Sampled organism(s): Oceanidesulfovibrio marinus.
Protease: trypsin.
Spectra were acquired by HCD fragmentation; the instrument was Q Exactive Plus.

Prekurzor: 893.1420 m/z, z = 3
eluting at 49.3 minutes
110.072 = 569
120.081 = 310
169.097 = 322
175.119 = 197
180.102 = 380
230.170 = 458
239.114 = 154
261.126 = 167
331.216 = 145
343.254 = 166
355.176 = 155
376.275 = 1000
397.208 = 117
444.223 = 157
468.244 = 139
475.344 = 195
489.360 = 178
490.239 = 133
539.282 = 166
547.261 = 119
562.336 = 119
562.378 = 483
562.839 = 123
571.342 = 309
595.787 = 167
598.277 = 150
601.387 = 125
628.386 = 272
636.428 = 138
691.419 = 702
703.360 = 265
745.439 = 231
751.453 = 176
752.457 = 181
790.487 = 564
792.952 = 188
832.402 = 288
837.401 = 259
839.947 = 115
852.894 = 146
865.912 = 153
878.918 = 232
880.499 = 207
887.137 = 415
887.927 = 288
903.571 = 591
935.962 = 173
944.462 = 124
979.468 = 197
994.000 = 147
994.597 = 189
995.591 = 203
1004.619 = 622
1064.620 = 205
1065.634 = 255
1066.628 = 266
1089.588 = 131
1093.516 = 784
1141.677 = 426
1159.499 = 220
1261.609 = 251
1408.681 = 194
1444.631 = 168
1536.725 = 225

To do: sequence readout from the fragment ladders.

The neutral mass is 2676.404 Da for the 3+ precursor at m/z 893.1420.

In the y series, reading runs from the C-terminus and begins at water plus a proton (19.018):
y1 376.275: +357.257 = K(+229.16)
y2 475.344: +99.069 = V
y3 562.378: +87.034 = S
y4 691.419: +129.041 = E
y5 790.487: +99.068 = V
y6 903.571: +113.084 = L/I
y7 1004.619: +101.048 = T
y8 1141.677: +137.058 = H
Whole peptide (MH+) minus the last y ion: 1535.73 = a gap, not read here

Beginning at a proton (1.007), read the b ions from the N-terminus:
b1 331.216: +330.209 = T with the terminal +229.16
b 703.360: +372.144 = possibly W + W
b 832.402: +129.042 = E
b 979.468: +147.066 = F
b 1093.516: +114.048 = N
b 1261.609: +168.093 = a gap (could be A + P, in either order)
b 1408.681: +147.072 = F
b 1536.725: +128.044 = Q

Partial sequence: (+229.16)-T(372.144 Da)EFN(168.093 Da)FQHTLVESVK(+229.16). Read L as L or I.

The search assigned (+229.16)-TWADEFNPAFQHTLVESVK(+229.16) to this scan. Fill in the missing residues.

The gap of 372.144 is WAD, calculated 372.143.
The gap of 168.093 is PA, calculated 168.090.
Total: 2676.395 Da calculated, 2676.404 Da from the precursor.

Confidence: 0.99
Peak labels: 110.072 -> imm H; 120.081 -> imm F; 169.097 -> int PA; 230.170 -> whole tag; 239.114 -> int HT; 331.216 -> b1; 376.275 -> y1; 444.223 -> int PAFQ; 475.344 -> y2; 562.336 -> y8-H2O²⁺; 562.378 -> y3; 562.839 -> y8-H2O²⁺ isotope; 571.342 -> y8²⁺; 691.419 -> y4; 703.360 -> b4; 790.487 -> y5; 792.952 -> y12²⁺; 832.402 -> b5; 837.401 -> b12²⁺; 878.918 -> b13-H2O²⁺; 887.137 -> precursor-H2O³⁺; 887.927 -> b13²⁺; 903.571 -> y6; 944.462 -> b14²⁺; 979.468 -> b6; 994.000 -> b15²⁺; 1004.619 -> y7; 1093.516 -> b7; 1141.677 -> y8; 1261.609 -> b9; 1408.681 -> b10; 1536.725 -> b11